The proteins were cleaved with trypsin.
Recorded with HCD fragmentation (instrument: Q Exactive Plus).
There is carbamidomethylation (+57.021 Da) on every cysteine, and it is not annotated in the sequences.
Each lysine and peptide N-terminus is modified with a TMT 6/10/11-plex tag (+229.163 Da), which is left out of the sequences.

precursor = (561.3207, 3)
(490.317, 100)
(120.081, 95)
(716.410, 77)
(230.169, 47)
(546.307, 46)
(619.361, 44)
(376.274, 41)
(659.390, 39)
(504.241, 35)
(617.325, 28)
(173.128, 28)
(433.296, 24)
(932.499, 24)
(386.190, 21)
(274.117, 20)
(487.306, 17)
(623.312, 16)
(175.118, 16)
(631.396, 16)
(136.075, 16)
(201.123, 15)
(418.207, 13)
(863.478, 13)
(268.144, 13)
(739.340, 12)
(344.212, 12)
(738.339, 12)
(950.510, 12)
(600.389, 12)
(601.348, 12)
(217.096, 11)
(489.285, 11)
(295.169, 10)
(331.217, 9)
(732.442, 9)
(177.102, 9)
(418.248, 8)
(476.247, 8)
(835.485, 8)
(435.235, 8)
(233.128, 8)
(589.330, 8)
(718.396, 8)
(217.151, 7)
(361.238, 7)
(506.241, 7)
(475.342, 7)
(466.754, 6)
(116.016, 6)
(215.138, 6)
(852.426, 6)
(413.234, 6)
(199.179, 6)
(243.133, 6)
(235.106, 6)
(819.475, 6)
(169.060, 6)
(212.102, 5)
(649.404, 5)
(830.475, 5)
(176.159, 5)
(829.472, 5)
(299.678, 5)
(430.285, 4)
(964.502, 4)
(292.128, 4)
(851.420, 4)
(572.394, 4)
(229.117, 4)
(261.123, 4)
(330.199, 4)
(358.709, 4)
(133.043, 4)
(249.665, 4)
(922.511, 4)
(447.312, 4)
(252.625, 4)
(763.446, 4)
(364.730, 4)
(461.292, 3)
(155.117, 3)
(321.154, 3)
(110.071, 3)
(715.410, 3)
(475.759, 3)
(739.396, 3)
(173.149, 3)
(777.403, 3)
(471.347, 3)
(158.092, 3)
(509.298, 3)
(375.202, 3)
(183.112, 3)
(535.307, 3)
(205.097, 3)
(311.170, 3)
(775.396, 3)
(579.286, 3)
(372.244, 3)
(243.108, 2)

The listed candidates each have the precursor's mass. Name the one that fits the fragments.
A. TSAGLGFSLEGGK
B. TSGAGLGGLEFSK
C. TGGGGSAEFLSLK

The peptide is TSAGLGFSLEGGK (A).

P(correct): 99%
Ion assignments: y1 (376.27), y2 (433.30), y2++ (217.15), y3 (490.32), y4 (619.36), y5 (732.44), y6 (819.48), b1 (331.22), b2 (418.25), b3 (489.29), b4 (546.31), b5 (659.39), b6 (716.41), b7 (863.48), b8 (950.51), y4-H2O (601.35), y5-NH3 (715.41), b8-H2O (932.50), a3 (461.29), a5 (631.40), a7 (835.49), a8 (922.51), internal SL-CO (173.13), internal GF-CO (177.10), internal SL-H2O (183.11), internal SL (201.12), internal GF (205.10), internal LE-CO (215.14), internal FS-H2O (217.10), internal FS (235.11), internal LE (243.13), internal GFS-H2O (274.12), internal GFS (292.13), internal GLGF (375.20), immonium F (120.08), intact tag (230.17)